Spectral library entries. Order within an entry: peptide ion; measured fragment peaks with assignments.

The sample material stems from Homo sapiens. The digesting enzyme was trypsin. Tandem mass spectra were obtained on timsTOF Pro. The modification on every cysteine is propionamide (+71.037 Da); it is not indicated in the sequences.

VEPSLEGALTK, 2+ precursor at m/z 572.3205
• mz 317.648 intens 76
• mz 331.147 intens 72
• mz 361.242 intens 97 y3
• mz 368.111 intens 52
• mz 369.184 intens 52
• mz 374.243 intens 56
• mz 379.202 intens 71
• mz 381.217 intens 58
• mz 382.216 intens 66
• mz 405.163 intens 56
• mz 410.217 intens 110
• mz 414.202 intens 55
• mz 422.645 intens 64
• mz 437.243 intens 60
• mz 449.253 intens 119 y9-H2O++
• mz 458.262 intens 645 y9++
• mz 475.290 intens 63
• mz 480.251 intens 114
• mz 489.303 intens 228 y5
• mz 490.233 intens 64
• mz 514.276 intens 62
• mz 523.219 intens 63
• mz 526.236 intens 53
• mz 532.311 intens 72
• mz 535.188 intens 58
• mz 540.266 intens 75
• mz 555.280 intens 143 int PSLEGA
• mz 559.290 intens 72
• mz 563.289 intens 67
• mz 597.334 intens 97
• mz 618.342 intens 236 y6
• mz 619.330 intens 57
• mz 620.335 intens 95
• mz 643.341 intens 64
• mz 650.354 intens 248
• mz 656.416 intens 52
• mz 661.353 intens 120
• mz 663.358 intens 85
• mz 668.362 intens 86
• mz 676.362 intens 60
• mz 707.384 intens 69
• mz 709.352 intens 116
• mz 729.452 intens 526
• mz 731.429 intens 289 y7
• mz 733.386 intens 108
• mz 734.402 intens 73
• mz 757.398 intens 89
• mz 775.439 intens 55
• mz 782.383 intens 52
• mz 783.412 intens 68
• mz 805.380 intens 60
• mz 806.402 intens 67
• mz 814.416 intens 193
• mz 818.462 intens 527 y8
• mz 819.441 intens 56
• mz 848.412 intens 268
• mz 857.470 intens 52
• mz 903.474 intens 93
• mz 914.509 intens 86
• mz 915.446 intens 76
• mz 915.515 intens 999 y9
• mz 961.492 intens 300
• mz 988.474 intens 81
• mz 1017.524 intens 53
Est. probability: 99%

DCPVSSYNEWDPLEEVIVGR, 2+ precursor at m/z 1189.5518
• mz 232.138 intens 257 y2
• mz 244.119 intens 80
• mz 254.052 intens 66
• mz 290.080 intens 291 b2
• mz 316.140 intens 72
• mz 331.211 intens 556 y3
• mz 345.180 intens 69
• mz 384.232 intens 66
• mz 387.136 intens 82 b3
• mz 440.193 intens 99
• mz 444.293 intens 532 y4
• mz 458.209 intens 66 a4
• mz 486.205 intens 512 b4
• mz 487.200 intens 219
• mz 525.328 intens 95
• mz 534.261 intens 73
• mz 543.366 intens 514 y5
• mz 573.238 intens 198 b5
• mz 621.282 intens 74
• mz 639.368 intens 66
• mz 642.257 intens 166 b6-H2O
• mz 660.261 intens 151 b6
• mz 672.405 intens 470 y6
• mz 761.306 intens 74
• mz 777.348 intens 155
• mz 795.331 intens 85 a7
• mz 801.447 intens 127 y7
• mz 802.465 intens 71
• mz 805.311 intens 203 b7-H2O
• mz 823.314 intens 69
• mz 823.335 intens 212 b7
• mz 852.745 intens 68
• mz 862.342 intens 85
• mz 883.333 intens 67
• mz 921.341 intens 82
• mz 937.381 intens 87 b8
• mz 947.441 intens 87
• mz 964.436 intens 66
• mz 999.451 intens 75
• mz 1011.580 intens 515 y9
• mz 1012.567 intens 119
• mz 1013.584 intens 133
• mz 1031.390 intens 69
• mz 1045.013 intens 999 y18++
• mz 1066.414 intens 224 b9
• mz 1095.460 intens 140
• mz 1126.602 intens 365 y10
• mz 1126.635 intens 117
• mz 1127.500 intens 82
• mz 1145.166 intens 72
• mz 1150.976 intens 71
• mz 1158.380 intens 82
• mz 1172.043 intens 138
• mz 1180.561 intens 89 precursor-H2O++
• mz 1181.038 intens 231 precursor-NH3++
• mz 1181.082 intens 93
• mz 1184.591 intens 93
• mz 1192.590 intens 215
• mz 1234.489 intens 69 b10-H2O
• mz 1252.492 intens 308 b10
• mz 1312.691 intens 514 y11
• mz 1367.514 intens 202 b11
• mz 1441.733 intens 124 y12
• mz 1555.774 intens 99 y13
Est. probability: 99%

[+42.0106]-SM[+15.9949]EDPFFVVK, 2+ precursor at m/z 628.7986
• mz 246.183 intens 36 y2
• mz 277.086 intens 42 b2
• mz 290.205 intens 29
• mz 313.134 intens 29
• mz 358.162 intens 56
• mz 377.163 intens 27
• mz 392.114 intens 95
• mz 392.204 intens 60
• mz 399.223 intens 37
• mz 412.387 intens 27
• mz 425.247 intens 32
• mz 433.142 intens 65
• mz 439.152 intens 51
• mz 439.208 intens 25
• mz 457.155 intens 57 b4-CH4SO
• mz 461.213 intens 46
• mz 470.230 intens 45
• mz 471.192 intens 27
• mz 473.206 intens 25
• mz 473.743 intens 29
• mz 475.719 intens 24
• mz 489.201 intens 59
• mz 491.262 intens 43
• mz 491.276 intens 29
• mz 492.322 intens 43 y4
• mz 501.201 intens 43
• mz 503.144 intens 75 b4-H2O
• mz 509.272 intens 23
• mz 514.268 intens 24
• mz 517.185 intens 24
• mz 518.230 intens 114
• mz 521.159 intens 100 b4
• mz 528.219 intens 39
• mz 528.269 intens 24
• mz 532.279 intens 47
• mz 542.258 intens 25
• mz 546.224 intens 79
• mz 548.212 intens 27
• mz 576.815 intens 23
• mz 579.298 intens 35
• mz 580.324 intens 28
• mz 581.339 intens 68
• mz 587.798 intens 53
• mz 590.333 intens 72
• mz 598.370 intens 999
• mz 599.351 intens 28
• mz 606.303 intens 27
• mz 636.264 intens 52
• mz 674.245 intens 31
• mz 701.277 intens 31 b6-CH4SO
• mz 711.452 intens 235
• mz 735.334 intens 46
• mz 736.438 intens 220 y6
• mz 737.344 intens 24
• mz 824.541 intens 108
• mz 825.532 intens 33
• mz 842.361 intens 27
• mz 846.427 intens 25
• mz 851.465 intens 97 y7
• mz 939.556 intens 64
• mz 963.506 intens 30
• mz 971.537 intens 26
• mz 980.506 intens 179 y8
• mz 1068.600 intens 107
Est. probability: 99%